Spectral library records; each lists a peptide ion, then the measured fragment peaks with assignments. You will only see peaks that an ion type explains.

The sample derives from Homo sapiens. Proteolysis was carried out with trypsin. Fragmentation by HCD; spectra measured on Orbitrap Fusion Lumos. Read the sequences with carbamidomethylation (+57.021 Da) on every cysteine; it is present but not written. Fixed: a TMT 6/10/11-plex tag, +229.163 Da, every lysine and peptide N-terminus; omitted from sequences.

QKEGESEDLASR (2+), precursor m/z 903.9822
175.118  0.303 <y1>
230.170  0.325 <intact tag>
245.124  0.093 <y2-NH3>
358.231  0.082 <b1>
446.272  1.000 <y4>
561.297  0.167 <y5>
681.353  0.590 <b8^2>
715.487  0.156 <b2>
725.359  0.120 <y11^2>
737.891  0.177 <b9^2>
773.408  0.252 <b10^2>
777.375  0.163 <y7>
816.912  0.093 <b11^2>
844.535  0.144 <b3>
894.977  0.426 <p-H2O^2>
895.463  0.578 <p-NH3^2>
963.435  0.225 <y9>
1030.589  0.173 <b5>
1246.664  0.114 <b7>
1361.690  0.728 <b8>
1632.817  0.100 <b11>
Chance of being right: 0.99

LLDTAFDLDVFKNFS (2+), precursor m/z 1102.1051
120.080  0.052 <immonium F>
230.170  1.000 <intact tag>
315.260  0.263 <a1>
343.255  0.565 <b1>
456.339  0.234 <b2>
571.366  0.919 <b3>
672.413  0.267 <b4>
715.455  0.079 <a5>
724.420  0.223 <y4>
743.449  0.281 <b5>
862.523  0.059 <a6>
871.487  0.255 <y5>
890.518  0.135 <b6>
919.030  0.232 <b12^2>
953.535  0.051 <y6-NH3>
970.555  0.345 <y6>
976.051  0.264 <b13^2>
1005.544  0.477 <b7>
1049.580  0.104 <b14^2>
1085.582  0.133 <y7>
1093.102  0.133 <p-H2O^2>
1118.629  0.105 <b8>
1198.665  0.242 <y8>
1233.654  0.424 <b9>
1313.694  0.112 <y9>
1332.728  0.144 <b10>
1460.760  0.103 <y10>
1479.789  0.078 <b11>
1531.793  0.073 <y11>
1632.839  0.095 <y12>
Chance of being right: 0.99

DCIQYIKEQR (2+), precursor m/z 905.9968
175.118  0.274 <y1>
230.169  0.488 <intact tag>
303.176  0.379 <y2>
345.197  0.338 <b1>
505.227  0.158 <b2>
590.314  0.116 <a3>
618.306  0.172 <b3>
690.395  0.164 <b7^2>
733.902  0.489 <y9^2>
746.364  0.361 <b4>
754.904  0.120 <b8^2>
789.479  0.144 <y4>
818.940  0.162 <b9^2>
896.978  0.153 <p-H2O^2>
897.482  1.000 <p-NH3^2>
909.435  0.324 <b5>
1022.511  0.227 <b6>
1065.628  0.201 <y6>
1193.677  0.277 <y7>
1466.798  0.228 <y9>
Chance of being right: 0.99